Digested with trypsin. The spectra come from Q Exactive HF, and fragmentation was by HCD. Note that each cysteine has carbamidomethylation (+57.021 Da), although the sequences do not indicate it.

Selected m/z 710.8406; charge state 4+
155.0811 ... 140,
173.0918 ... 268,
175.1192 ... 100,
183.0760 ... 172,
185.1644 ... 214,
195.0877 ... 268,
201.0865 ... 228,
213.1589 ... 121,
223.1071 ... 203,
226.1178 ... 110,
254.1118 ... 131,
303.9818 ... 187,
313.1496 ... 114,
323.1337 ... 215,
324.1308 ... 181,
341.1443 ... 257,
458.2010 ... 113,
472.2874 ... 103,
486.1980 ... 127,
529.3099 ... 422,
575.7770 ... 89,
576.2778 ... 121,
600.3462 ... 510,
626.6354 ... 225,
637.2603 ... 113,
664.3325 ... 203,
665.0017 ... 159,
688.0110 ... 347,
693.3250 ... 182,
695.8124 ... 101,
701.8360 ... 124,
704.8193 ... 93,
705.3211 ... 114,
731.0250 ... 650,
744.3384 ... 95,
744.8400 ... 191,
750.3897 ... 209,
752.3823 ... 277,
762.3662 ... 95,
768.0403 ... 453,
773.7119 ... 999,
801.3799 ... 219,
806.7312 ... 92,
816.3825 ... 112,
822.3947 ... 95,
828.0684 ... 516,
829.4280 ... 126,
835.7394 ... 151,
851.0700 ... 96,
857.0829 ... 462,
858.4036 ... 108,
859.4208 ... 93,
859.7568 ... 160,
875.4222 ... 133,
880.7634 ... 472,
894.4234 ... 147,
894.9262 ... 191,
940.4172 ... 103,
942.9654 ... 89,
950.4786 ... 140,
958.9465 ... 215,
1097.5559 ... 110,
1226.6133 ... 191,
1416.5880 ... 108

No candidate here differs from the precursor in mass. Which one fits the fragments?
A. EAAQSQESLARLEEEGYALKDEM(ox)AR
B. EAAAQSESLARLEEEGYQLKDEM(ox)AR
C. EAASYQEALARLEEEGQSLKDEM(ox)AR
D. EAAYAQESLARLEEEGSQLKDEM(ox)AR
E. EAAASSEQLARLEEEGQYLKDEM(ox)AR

(C)
The b and y ion matches total 6 for A, 7 for B, 13 for C, 10 for D and 7 for E.

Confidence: very strong
What each peak is: [(173.0918, "a2+"), (175.1192, "y1+"), (183.0760, "b2-H2O+"), (201.0865, "b2+"), (254.1118, "b3-H2O+"), (341.1443, "b4-H2O+"), (575.7770, "y10++"), (576.2778, "y10++ iso1"), (626.6354, "y16+++"), (637.2603, "y5+"), (664.3325, "y17+++"), (688.0110, "y18+++"), (695.8124, "y12-H2O++"), (704.8193, "y12++"), (705.3211, "y12++ iso1"), (731.0250, "y19+++"), (773.7119, "b21+++"), (828.0684, "y21+++"), (857.0829, "y22+++"), (880.7634, "y23+++"), (894.9262, "y15-H2O++")]